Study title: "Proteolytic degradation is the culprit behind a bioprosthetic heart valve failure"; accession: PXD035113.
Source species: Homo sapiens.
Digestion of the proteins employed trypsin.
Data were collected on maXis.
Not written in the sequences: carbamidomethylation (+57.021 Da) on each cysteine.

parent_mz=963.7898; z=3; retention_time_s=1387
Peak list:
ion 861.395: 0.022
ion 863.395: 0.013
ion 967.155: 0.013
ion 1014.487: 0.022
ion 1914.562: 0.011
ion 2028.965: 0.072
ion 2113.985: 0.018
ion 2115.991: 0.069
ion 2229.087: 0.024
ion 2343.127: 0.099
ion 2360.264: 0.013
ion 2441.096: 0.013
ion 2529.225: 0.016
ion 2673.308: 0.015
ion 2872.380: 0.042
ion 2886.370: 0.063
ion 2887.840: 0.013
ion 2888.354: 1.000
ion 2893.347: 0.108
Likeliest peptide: SEGSSVNLSPPLEQCVPDRGQQYQ[Deamidated]GR, 10% / SEGSSVNLSPPLEQCVPDRGQ[Deamidated]QYQGR, 10% / SEGSSVNLSPPLEQCVPDRGQQ[Deamidated]YQGR, 10% / SEGSSVNLSPPLEQ[Deamidated]CVPDRGQQYQGR, 10%
Explained peaks, assuming the first: {"b9": 861.395, "y17": 2028.965, "y18": 2115.991, "y19": 2229.087, "y20": 2343.127, "y22": 2529.225, "y24": 2673.308}